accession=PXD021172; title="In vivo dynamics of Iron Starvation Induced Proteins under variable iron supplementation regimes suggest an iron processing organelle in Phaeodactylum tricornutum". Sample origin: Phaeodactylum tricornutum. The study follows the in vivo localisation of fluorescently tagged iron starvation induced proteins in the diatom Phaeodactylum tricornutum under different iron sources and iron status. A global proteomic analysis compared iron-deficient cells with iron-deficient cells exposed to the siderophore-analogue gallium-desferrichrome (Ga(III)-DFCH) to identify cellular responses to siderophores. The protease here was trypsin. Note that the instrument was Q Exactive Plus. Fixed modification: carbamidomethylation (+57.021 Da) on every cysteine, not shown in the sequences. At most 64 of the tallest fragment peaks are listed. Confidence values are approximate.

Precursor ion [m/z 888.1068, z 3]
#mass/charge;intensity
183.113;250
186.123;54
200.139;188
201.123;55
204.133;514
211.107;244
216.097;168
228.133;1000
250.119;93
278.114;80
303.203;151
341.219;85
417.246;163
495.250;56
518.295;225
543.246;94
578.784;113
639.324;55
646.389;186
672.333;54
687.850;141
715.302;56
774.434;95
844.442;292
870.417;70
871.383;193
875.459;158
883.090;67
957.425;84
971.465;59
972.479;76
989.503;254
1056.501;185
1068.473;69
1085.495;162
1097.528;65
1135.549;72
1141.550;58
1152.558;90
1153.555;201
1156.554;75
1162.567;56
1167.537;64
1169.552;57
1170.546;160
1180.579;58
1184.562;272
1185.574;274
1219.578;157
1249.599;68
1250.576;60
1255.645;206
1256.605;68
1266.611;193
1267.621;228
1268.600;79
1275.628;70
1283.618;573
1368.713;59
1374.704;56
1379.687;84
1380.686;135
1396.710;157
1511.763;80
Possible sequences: no confident match
Observed mass: 2661.299 Da